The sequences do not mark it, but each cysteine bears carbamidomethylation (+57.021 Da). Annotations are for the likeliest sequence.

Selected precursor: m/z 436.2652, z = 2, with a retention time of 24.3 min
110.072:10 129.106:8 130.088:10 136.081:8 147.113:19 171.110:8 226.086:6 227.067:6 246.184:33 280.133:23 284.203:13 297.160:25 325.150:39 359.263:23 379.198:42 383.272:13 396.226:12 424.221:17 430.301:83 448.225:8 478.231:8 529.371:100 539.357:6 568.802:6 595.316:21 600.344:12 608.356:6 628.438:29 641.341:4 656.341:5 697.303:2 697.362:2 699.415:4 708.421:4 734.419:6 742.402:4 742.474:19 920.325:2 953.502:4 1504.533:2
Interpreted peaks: 130.088: y_1-NH3, 147.113: y_1, 227.067: b_2-NH3, 246.184: y_2, 325.150: b_3-H2O, 359.263: y_3, 424.221: b_4-H2O, 430.301: y_4, 529.371: y_5, 628.438: y_6, 742.474: y_7
Potential peptides:
- ENVVALVK	very high, 99%
Mods: none | Theoretical neutral mass: 870.5175 Da | Precursor mass error: -1.9 ppm | Share of listed intensity explained: 58% | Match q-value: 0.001 | Residues whose order the peaks leave open: none

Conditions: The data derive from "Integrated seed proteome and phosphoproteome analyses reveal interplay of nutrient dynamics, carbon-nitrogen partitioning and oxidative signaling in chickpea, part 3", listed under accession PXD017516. Sample species: Cicer arietinum. Proteolysis was carried out with trypsin. Instrument = TripleTOF 6600.